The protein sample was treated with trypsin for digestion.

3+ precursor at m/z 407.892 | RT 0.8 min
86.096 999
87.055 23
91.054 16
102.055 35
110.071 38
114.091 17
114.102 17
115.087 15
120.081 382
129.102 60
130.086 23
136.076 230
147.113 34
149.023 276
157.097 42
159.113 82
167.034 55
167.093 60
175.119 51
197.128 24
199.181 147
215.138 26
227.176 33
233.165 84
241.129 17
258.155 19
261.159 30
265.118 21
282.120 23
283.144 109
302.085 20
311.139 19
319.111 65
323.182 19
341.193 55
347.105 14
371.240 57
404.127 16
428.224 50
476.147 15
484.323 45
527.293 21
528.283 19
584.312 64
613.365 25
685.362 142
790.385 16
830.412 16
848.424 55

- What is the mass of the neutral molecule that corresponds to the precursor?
  From (m/z − 1.00728) × 3 we get 1220.654 Da.

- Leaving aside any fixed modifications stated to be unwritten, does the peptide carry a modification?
  Yes, it carries carbamidomethylation on H9.

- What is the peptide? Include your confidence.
  ILFYTGVSH[Carbamidomethyl]K
Posterior probability: 90%

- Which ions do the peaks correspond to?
  immonium L/I = 86.096; immonium F = 120.081; immonium Y = 136.076; a2+ = 199.181; y6+ = 685.362; int. FY-CO = 283.144; int. LF-CO = 233.165; y5+ = 584.312; y1-H2O+ = 129.102; y7+ = 848.424; y2+ = 341.193; y3+ = 428.224; int. GV = 157.097; immonium H = 110.071; y1+ = 147.113; b2+ = 227.176; int. LF = 261.159; y1-NH3+ = 130.086; int. SH[Carbamidomethyl] = 282.120; int. YT = 265.118; y4+ = 527.293; int. FY = 311.139; y2-H2O+ = 323.182; y7-H2O+ = 830.412

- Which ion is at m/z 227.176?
  The signal at m/z 227.176 corresponds to b2+, namely the first 2 residues (IL), charge 1+.

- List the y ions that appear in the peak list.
  y1, y2, y3, y4, y5, y6 and y7.

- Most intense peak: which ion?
  m/z 86.096: immonium L/I, the immonium ion of leucine or isoleucine.

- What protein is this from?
  Elongation factor G (fusA, P56002, Helicobacter pylori), residues 30 to 39.